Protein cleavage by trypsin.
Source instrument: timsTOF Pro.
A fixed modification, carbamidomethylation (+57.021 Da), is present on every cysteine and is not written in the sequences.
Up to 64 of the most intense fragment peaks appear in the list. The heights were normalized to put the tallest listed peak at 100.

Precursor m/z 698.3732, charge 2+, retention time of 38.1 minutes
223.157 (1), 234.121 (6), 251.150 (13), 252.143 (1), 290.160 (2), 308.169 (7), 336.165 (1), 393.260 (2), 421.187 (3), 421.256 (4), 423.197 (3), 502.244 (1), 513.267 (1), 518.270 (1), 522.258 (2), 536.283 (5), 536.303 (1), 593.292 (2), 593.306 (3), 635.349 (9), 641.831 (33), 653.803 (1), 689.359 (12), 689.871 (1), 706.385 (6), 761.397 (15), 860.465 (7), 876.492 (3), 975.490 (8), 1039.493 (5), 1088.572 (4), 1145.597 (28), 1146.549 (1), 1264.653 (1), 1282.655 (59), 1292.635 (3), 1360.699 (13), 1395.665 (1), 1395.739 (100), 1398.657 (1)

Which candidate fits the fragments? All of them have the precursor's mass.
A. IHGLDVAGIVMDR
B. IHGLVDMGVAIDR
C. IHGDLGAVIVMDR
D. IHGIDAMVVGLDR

It is A, IHGLDVAGIVMDR. Matched b and y fragment ions: 15 for A, 10 for B, 12 for C and 10 for D.

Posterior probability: 0.99
What each peak is: 223.157 a2, 251.150 b2, 290.160 b3-H2O, 308.169 b3, 393.260 a4, 421.187 y3, 421.256 b4, 423.197 HGLD internal, 502.244 y4-H2O, 518.270 b5-H2O, 536.283 b5, 635.349 b6, 641.831 y12++, 706.385 b7, 761.397 y7, 860.465 y8, 876.492 b9, 975.490 y9, 1088.572 y10, 1145.597 y11, 1264.653 y12-H2O, 1282.655 y12, 1395.739 precursor